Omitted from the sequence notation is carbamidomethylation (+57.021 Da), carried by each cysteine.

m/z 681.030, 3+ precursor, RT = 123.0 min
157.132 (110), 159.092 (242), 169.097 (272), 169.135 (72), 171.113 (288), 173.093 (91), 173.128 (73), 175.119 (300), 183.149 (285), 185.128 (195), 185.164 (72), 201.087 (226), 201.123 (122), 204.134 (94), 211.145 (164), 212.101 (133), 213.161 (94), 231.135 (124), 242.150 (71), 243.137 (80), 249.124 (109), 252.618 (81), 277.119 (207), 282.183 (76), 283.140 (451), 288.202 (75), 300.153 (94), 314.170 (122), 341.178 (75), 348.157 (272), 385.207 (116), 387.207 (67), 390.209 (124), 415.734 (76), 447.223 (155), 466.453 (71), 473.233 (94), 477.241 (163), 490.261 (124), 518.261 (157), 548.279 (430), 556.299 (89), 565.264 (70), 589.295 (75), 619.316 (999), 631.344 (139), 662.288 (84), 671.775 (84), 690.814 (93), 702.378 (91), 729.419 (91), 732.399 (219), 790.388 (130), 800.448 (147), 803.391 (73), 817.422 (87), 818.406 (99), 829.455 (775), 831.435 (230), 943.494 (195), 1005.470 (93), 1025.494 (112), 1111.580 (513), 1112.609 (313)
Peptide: AVFEALAEVPANPLAASTNR
Estimated confidence: secure
Mods: none
Monoisotopic mass: 2040.0640 Da
Explained intensity: 68%
Protein match: Transcriptional regulator (Rmet_4760, Q1LE04)
Location: 277-296
Ion assignments:
  157.132 internal AL-CO
  169.097 internal PA
  171.113 b2
  173.093 internal EA-CO
  175.119 y1
  183.149 internal PL-CO
  185.128 internal AL
  201.087 internal EA
  211.145 internal PL
  212.101 internal NP
  249.124 internal FE-CO
  277.119 internal FE
  282.183 internal PLA
  283.140 internal PAN
  300.153 internal AEV
  314.170 internal EAL
  348.157 internal FEA
  385.207 internal EALA
  390.209 y3
  447.223 b4
  477.241 y4
  518.261 b5
  548.279 y5
  556.299 y11^2
  619.316 y6
  631.344 b6
  702.378 b7
  732.399 y7
  829.455 y8
  943.494 y9
  1111.580 y11

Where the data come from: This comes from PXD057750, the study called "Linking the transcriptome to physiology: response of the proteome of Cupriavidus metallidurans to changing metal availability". Sample origin: Cupriavidus metallidurans CH34. Recorded for this sample: medium: Tris-buffered mineral salt medium with sodium gluconate. Cleavage enzyme: trypsin. How were the spectra acquired? On Orbitrap Exploris 480, using HCD.